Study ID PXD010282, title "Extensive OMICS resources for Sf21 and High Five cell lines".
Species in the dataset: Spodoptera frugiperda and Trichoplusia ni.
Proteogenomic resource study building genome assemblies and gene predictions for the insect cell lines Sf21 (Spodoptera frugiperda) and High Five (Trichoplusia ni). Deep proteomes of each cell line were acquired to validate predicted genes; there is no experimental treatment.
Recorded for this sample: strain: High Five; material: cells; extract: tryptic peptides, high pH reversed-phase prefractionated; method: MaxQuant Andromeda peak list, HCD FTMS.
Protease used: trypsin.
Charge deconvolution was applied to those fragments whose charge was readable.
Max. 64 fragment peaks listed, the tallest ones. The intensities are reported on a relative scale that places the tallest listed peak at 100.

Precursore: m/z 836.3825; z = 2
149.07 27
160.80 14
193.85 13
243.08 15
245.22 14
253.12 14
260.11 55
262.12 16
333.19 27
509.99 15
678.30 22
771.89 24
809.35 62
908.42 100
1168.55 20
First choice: MQENFIVMESEWK selected as M+1 - 0.90
PTMs: none | Elemental formula: C74H111N17O23S2 | Matched intensity: 72%
Assignments: 243.08 (b2-NH3) | 260.11 (b2) | 262.12 (NF internal) | 333.19 (y2) | 678.30 (y5) | 809.35 (y6) | 908.42 (y7) | 1168.55 (y9)